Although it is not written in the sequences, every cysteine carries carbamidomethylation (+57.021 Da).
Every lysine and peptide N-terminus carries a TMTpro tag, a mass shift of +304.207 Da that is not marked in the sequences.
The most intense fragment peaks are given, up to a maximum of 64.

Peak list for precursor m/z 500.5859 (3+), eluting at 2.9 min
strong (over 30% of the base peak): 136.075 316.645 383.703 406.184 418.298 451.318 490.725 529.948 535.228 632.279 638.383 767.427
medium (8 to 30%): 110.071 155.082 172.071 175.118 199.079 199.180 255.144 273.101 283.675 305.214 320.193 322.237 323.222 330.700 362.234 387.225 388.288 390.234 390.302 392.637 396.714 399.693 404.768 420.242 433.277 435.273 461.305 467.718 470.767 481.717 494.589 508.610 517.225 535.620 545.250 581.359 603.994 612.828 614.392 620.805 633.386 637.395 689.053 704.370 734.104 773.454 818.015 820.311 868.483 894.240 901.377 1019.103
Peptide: IYGETPEACR (high)
PTMs: only the fixed ones; Monoisotopic mass: 1498.7411 Da; Precursor error: -3.5 ppm; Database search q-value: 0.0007; Species: Homo sapiens; Observed mass: 1498.736 Da
Matched peaks: 632.279 y5, 535.228 y4, 136.075 immonium Y, 418.298 b1, 406.184 y3, 316.645 y5²⁺, 767.427 b4, 638.383 b3, 868.483 b5, 581.359 b2, 494.589 precursor-H2O³⁺, 390.302 a1, 901.377 y8-H2O, 175.118 y1, 305.214 tag ion, 517.225 y4-H2O

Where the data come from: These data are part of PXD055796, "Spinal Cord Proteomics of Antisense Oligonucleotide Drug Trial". Organism: Homo sapiens. Cleavage enzyme: trypsin. Instrument used: Orbitrap Astral. Fragmentation used: HCD.